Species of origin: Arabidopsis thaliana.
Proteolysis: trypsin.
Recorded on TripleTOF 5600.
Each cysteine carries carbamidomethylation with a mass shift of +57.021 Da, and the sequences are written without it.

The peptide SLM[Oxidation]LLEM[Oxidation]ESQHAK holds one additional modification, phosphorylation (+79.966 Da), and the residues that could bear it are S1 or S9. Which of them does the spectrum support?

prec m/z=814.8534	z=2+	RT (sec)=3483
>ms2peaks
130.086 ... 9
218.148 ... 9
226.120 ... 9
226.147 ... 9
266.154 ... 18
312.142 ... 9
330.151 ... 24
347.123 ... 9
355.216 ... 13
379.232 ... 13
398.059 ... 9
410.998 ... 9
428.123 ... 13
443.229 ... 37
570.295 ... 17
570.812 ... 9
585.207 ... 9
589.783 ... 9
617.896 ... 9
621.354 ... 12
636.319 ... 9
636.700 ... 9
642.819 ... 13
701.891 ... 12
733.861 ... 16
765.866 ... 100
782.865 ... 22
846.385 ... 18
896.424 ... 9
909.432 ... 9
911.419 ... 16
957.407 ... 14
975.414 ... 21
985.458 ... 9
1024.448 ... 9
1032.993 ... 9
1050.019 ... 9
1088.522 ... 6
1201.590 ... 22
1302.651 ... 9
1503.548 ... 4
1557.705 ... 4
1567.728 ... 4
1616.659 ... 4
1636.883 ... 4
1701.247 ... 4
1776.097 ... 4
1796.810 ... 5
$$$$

y7 at 846.385, y8 at 975.414 and y10 at 1201.590: consistent with S1, not with S9. site: S1 | peptide: S[Phospho]LM[Oxidation]LLEM[Oxidation]ESQHAK.

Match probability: 99%
Interpreted peaks: y1-NH3 = 130.086 | y2 = 218.148 | b3-H3PO4 = 330.151 | b3 = 428.123 | b4-H3PO4 = 443.229 | y5 = 570.295 | parent-H3PO4^2+ = 765.866 | y7 = 846.385 | y8-CH4SO = 911.419 | y8-H2O = 957.407 | y8 = 975.414 | y9 = 1088.522 | y10 = 1201.590